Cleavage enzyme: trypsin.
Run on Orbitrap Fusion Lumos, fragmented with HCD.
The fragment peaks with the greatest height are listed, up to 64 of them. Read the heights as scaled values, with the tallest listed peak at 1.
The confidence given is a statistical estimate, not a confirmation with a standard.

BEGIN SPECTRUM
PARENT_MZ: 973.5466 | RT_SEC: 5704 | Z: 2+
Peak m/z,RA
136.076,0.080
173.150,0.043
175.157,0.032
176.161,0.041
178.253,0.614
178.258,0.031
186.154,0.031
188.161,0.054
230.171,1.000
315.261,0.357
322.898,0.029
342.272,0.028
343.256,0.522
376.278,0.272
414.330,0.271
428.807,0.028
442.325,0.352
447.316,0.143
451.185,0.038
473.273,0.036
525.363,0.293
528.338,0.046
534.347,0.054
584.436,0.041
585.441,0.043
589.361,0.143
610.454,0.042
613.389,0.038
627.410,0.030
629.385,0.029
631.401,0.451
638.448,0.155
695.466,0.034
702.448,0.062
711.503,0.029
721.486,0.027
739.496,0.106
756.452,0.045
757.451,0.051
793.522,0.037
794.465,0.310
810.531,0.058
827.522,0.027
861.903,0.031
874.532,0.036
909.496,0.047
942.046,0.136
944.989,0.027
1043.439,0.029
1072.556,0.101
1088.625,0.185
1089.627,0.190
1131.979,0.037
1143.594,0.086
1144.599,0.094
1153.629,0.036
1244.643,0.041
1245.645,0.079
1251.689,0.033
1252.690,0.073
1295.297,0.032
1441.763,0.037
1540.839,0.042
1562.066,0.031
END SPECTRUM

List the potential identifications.
#1 (tmt)-IVM(ox)ITAYDYPSAK(tmt) (confidence 0.99)

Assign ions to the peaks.
ion	m/z
Imm-Y	136.076
tag ion	230.171
a_1	315.261
b_1	343.256
y_1	376.278
a_2	414.330
b_2	442.325
y_2	447.316
int. TAYD	451.185
b_3-CH4SO	525.363
y_3	534.347
b_3	589.361
y_4-H2O	613.389
y_4	631.401
b_4-CH4SO	638.448
b_4	702.448
b_5-CH4SO	739.496
y_5	794.465
b_6-CH4SO	810.531
b_6	874.532
y_6	909.496
y_7	1072.556
b_8-CH4SO	1088.625
b_8-CH4SO 13C	1089.627
y_8	1143.594
y_8 13C	1144.599
y_9	1244.643
b_9-CH4SO	1251.689